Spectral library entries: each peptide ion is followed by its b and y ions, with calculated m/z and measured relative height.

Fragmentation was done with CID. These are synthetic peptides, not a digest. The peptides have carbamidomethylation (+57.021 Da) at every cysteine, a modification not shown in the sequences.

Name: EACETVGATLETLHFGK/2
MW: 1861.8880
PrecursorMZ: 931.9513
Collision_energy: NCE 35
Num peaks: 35
351.203 8 y3
361.118 3 b3
488.262 14 y4
490.160 1 b4
523.287 3 y9^2
587.317 2 y11^2
591.208 4 b5
601.346 7 y5
687.375 7 y13^2
690.276 8 b6
702.393 22 y6
747.298 3 b7
751.896 4 y14^2
756.854 2 b14^2
818.335 11 b8
830.388 3 b15^2
831.436 28 y7
831.911 28 y15^2
858.898 4 b16^2
867.430 10 y16^2
919.383 1 b9
944.520 17 y8
1045.568 46 y9
1116.605 24 y10
1161.509 3 b11
1173.626 100 y11
1262.557 1 b12
1272.695 29 y12
1373.742 15 y13
1375.641 4 b13
1502.785 6 y14
1512.700 6 b14
1659.768 8 b15
1662.816 1 y15
1716.790 2 b16

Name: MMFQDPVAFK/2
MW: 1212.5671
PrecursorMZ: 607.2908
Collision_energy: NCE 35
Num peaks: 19
263.088 25 b2
294.181 7 y2
365.218 10 y3
402.716 1 y7^2
410.157 13 b3
464.287 1 y4
476.250 44 y8^2
538.215 8 b4
541.771 14 y9^2
561.340 29 y5
653.242 15 b5
676.366 33 y6
750.295 1 b6
804.425 33 y7
849.363 7 b7
920.400 9 b8
951.493 100 y8
1067.469 10 b9
1082.534 8 y9

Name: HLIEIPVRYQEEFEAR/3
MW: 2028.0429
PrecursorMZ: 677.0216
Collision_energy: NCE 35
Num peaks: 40
246.156 4 y2
247.142 1 b4^2
251.150 11 b2
326.158 1 y5^2
352.211 1 b6^2
364.234 2 b3
375.199 1 y3
390.680 1 y6^2
454.709 1 y7^2
479.795 1 b8^2
493.277 3 b4
522.267 2 y4
536.241 1 y8^2
561.327 1 b9^2
606.361 4 b5
614.291 1 y9^2
625.356 1 b10^2
651.310 1 y5
663.826 1 y10^2
689.878 1 b11^2
712.352 13 y11^2
754.399 2 b12^2
768.894 16 y12^2
780.352 1 y6
802.482 1 b7
827.933 1 b13^2
833.415 27 y13^2
889.957 100 y14^2
892.454 12 b14^2
908.411 1 y7
927.973 1 b15^2
946.499 25 y15^2
958.583 1 b8
1071.474 1 y8
1121.647 1 b9
1249.705 1 b10
1378.748 1 b11
1423.696 1 y11
1507.790 1 b12
1536.781 1 y12

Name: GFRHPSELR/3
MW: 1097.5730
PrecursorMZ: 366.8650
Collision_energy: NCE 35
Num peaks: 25
175.119 1 y1
181.103 1 b3^2
205.097 1 b2
209.126 1 y3^2
249.632 7 b4^2
252.642 1 y4^2
288.203 10 y2
298.159 1 b5^2
301.169 100 y5^2
341.675 3 b6^2
361.198 18 b3
369.698 1 y6^2
406.196 4 b7^2
417.246 7 y3
447.749 3 y7^2
462.738 1 b8^2
498.257 44 b4
504.278 15 y4
521.283 1 y8^2
595.310 1 b5
601.330 6 y5
682.342 1 b6
738.389 1 y6
811.385 1 b7
924.469 1 b8

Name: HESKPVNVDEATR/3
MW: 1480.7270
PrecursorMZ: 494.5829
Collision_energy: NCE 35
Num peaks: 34
175.119 4 y1
241.622 1 b4^2
267.109 27 b2
276.167 5 y2
290.148 5 b5^2
296.140 1 y5^2
339.682 30 b6^2
345.674 2 y6^2
347.204 19 y3
354.141 4 b3
396.704 6 b7^2
402.696 2 y7^2
446.238 22 b8^2
452.230 1 y8^2
476.246 60 y4
482.236 20 b4
500.757 11 y9^2
503.751 21 b9^2
564.804 7 y10^2
568.273 6 b10^2
579.289 5 b5
591.273 100 y5
603.791 3 b11^2
608.320 66 y11^2
654.315 8 b12^2
672.841 62 y12^2
678.357 15 b6
690.342 44 y6
792.400 2 b7
804.385 47 y7
891.468 1 b8
903.453 4 y8
1000.506 26 y9
1006.495 1 b9

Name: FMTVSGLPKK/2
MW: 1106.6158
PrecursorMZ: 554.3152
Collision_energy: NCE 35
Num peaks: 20
275.208 2 y2
279.116 20 b2
315.203 1 y6^2
372.261 29 y3
380.164 14 b3
415.261 19 y8^2
479.232 5 b4
480.781 11 y9^2
481.262 11 b9^2
485.345 7 y4
542.366 26 y5
566.264 2 b5
623.286 2 b6
629.398 55 y6
728.466 27 y7
736.370 7 b7
829.514 100 y8
833.423 2 b8
960.555 9 y9
961.518 8 b9

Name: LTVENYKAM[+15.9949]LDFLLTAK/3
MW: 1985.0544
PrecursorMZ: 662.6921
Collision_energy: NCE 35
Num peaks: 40
215.139 15 b2
218.150 1 y2
273.186 1 y5^2
314.207 2 b3
319.198 4 y3
404.234 1 y7^2
424.729 1 b7^2
432.282 6 y4
443.250 9 b4
460.248 5 b8^2
460.776 5 y8^2
533.766 4 b9^2
534.294 9 y9^2
545.366 8 y5
557.293 5 b5
569.812 5 y10^2
590.308 4 b10^2
633.860 17 y11^2
647.821 9 b11^2
692.434 19 y6
720.356 5 b6
721.355 5 b12^2
772.413 100 y13^2
777.897 5 b13^2
807.461 20 y7
848.451 4 b7
886.469 3 y15^2
919.488 4 b8
920.482 20 b16^2
920.545 20 y8
1066.524 2 b9
1067.581 3 y9
1138.618 6 y10
1179.608 1 b10
1266.713 1 y11
1294.635 1 b11
1429.776 1 y12
1441.703 1 b12
1543.819 1 y13
1554.787 1 b13

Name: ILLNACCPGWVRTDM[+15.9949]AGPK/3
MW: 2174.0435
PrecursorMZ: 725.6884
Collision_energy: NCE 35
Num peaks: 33
227.175 11 b2
244.166 1 y2
301.187 1 y3
340.259 5 b3
368.171 1 y7^2
446.221 2 y8^2
454.302 3 b4
495.755 5 y9^2
519.260 1 y5
525.340 7 b5
588.795 3 y10^2
617.306 1 y11^2
634.286 1 y6
665.832 17 y12^2
685.370 2 b6
720.866 1 b12^2
735.334 1 y7
745.848 21 y13^2
771.389 1 b13^2
825.863 79 y14^2
845.401 2 b7
861.381 49 y15^2
902.421 1 b15^2
918.403 90 y16^2
937.939 1 b16^2
942.454 1 b8
974.945 100 y17^2
990.504 1 y9
999.475 1 b9
1014.976 1 b18^2
1185.554 1 b10
1284.623 1 b11
1330.657 1 y12

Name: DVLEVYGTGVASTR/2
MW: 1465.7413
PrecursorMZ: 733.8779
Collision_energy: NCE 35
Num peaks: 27
215.103 2 b2
276.167 8 y2
328.187 8 b3
346.190 1 y7^2
363.199 40 y3
434.236 48 y4
457.229 27 b4
533.304 18 y5
556.298 55 b5
570.288 3 y11^2
590.326 54 y6
626.830 30 y12^2
676.364 1 y13^2
691.373 33 y7
719.361 63 b6
748.395 97 y8
776.383 18 b7
877.430 35 b8
911.458 100 y9
934.452 12 b9
1010.527 29 y10
1033.520 35 b10
1104.557 43 b11
1139.569 12 y11
1191.589 8 b12
1252.653 1 y12
1292.637 2 b13

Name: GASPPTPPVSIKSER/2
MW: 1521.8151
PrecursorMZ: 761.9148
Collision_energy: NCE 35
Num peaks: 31
304.162 1 y2
313.151 1 b4
391.194 1 y3
410.203 1 b5
458.267 1 y8^2
506.793 1 y9^2
511.251 5 b6
519.289 3 y4
557.317 1 y10^2
605.843 1 y11^2
608.304 1 b7
610.338 1 b13^2
632.373 3 y5
654.370 100 y12^2
697.886 24 y13^2
705.357 2 b8
719.405 3 y6
733.404 1 y14^2
804.425 1 b9
818.473 1 y7
891.457 1 b10
915.526 1 y8
1004.541 2 b11
1012.579 23 y9
1113.626 1 y10
1132.636 1 b12
1210.679 8 y11
1219.668 1 b13
1307.732 1 y12
1348.711 2 b14
1394.764 1 y13

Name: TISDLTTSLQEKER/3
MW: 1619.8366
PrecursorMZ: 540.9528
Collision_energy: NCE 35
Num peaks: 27
175.119 1 y1
215.139 6 b2
281.153 1 y4^2
302.171 1 b3
304.162 1 y2
345.182 1 y5^2
401.725 1 y6^2
417.198 2 b4
432.257 1 y3
445.241 1 y7^2
495.764 1 y8^2
546.288 1 y9^2
561.299 1 y4
602.830 1 y10^2
631.330 1 b6
660.344 4 y11^2
689.358 1 y5
703.860 100 y12^2
760.402 1 y13^2
802.442 1 y6
819.409 1 b8
889.474 1 y7
932.494 1 b9
990.521 1 y8
1060.552 1 b10
1091.569 1 y9
1189.595 1 b11

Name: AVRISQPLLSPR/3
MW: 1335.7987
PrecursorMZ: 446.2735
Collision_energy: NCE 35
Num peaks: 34
136.589 1 y2^2
164.111 1 b3^2
171.113 1 b2
175.119 1 y1
180.106 1 y3^2
236.648 2 y4^2
264.169 1 b5^2
272.172 4 y2
293.190 1 y5^2
327.214 1 b3
328.198 17 b6^2
341.716 100 y6^2
359.204 32 y3
376.724 22 b7^2
405.745 1 y7^2
433.266 85 b8^2
440.298 2 b4
472.288 78 y4
489.808 32 b9^2
505.803 1 y9^2
527.330 2 b5
533.324 2 b10^2
581.851 1 b11^2
583.854 5 y10^2
585.372 6 y5
633.388 1 y11^2
655.389 42 b6
682.425 24 y6
752.441 1 b7
810.483 1 y7
865.525 2 b8
897.515 1 y8
978.609 1 b9
1065.641 1 b10